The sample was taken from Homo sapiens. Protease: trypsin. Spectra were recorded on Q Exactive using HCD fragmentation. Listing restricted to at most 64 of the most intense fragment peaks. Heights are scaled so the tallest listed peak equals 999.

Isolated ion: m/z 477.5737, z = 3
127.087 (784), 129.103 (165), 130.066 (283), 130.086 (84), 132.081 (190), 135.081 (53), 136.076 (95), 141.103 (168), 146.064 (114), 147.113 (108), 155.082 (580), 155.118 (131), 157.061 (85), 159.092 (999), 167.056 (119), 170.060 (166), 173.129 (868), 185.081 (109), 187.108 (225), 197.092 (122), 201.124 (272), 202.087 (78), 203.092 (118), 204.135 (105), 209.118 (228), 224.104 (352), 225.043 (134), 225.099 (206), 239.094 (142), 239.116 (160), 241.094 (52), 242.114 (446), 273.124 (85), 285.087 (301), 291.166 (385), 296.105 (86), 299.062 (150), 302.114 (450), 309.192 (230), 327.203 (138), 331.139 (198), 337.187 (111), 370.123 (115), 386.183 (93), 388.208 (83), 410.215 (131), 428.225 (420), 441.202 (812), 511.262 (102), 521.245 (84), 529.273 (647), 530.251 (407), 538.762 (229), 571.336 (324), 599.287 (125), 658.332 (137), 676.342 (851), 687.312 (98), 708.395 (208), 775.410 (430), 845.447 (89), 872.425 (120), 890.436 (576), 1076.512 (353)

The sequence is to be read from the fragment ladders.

For the precursor at m/z 477.5737 in charge state 3+, the neutral mass is 1429.699 Da.

With water plus a proton (19.018) as the starting point, the y ladder from the C-terminus reads:
y1 147.113: +128.095 = K
y2 204.135: +57.022 = G
y3 291.166: +87.031 = S
y4 428.225: +137.059 = H
y5 529.273: +101.048 = T
y6 676.342: +147.069 = F
y7 775.410: +99.068 = V
y8 890.436: +115.026 = D
y9 1076.512: +186.076 = W
Step from the last y ion to MH+: 354.19 = an open gap

Stepping through the b ions from the N-terminus, beginning from a proton (1.007):
b2 155.082: +154.075 = a gap consistent with G + P
b3 242.114: +87.032 = S

The complement of y 1076.512 lies 113.09 from b 242.114: L/I

So far the sequence reads (154.075 Da)SLWDVFTHSGK, with masses in place of the unread parts. I and L are not distinguished.

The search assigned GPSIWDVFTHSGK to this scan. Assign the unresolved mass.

GP weighs 154.074, for the gap of 154.075.
Whole peptide: calculated 1429.699 Da, measured 1429.699.

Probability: 99%
Fragment matches:
m/z 147.113: y1
m/z 204.135: y2
m/z 291.166: y3
m/z 428.225: y4
m/z 529.273: y5
m/z 676.342: y6
m/z 775.410: y7
m/z 388.208: y7^2
m/z 890.436: y8
m/z 1076.512: y9
m/z 538.762: y9^2
m/z 155.082: b2
m/z 242.114: b3
m/z 129.103: y1-H2O
m/z 130.086: y1-NH3
m/z 187.108: y2-NH3
m/z 410.215: y4-H2O
m/z 511.262: y5-H2O
m/z 658.332: y6-H2O
m/z 872.425: y8-H2O
m/z 530.251: y9-NH3^2
m/z 224.104: b3-H2O
m/z 337.187: b4-H2O
m/z 127.087: a2
m/z 173.129: int SI-CO
m/z 201.124: int SI
m/z 225.099: int HS
m/z 239.116: int TH
m/z 302.114: int WD
m/z 386.183: int FTH
m/z 599.287: int PSIWD
m/z 159.092: Imm-W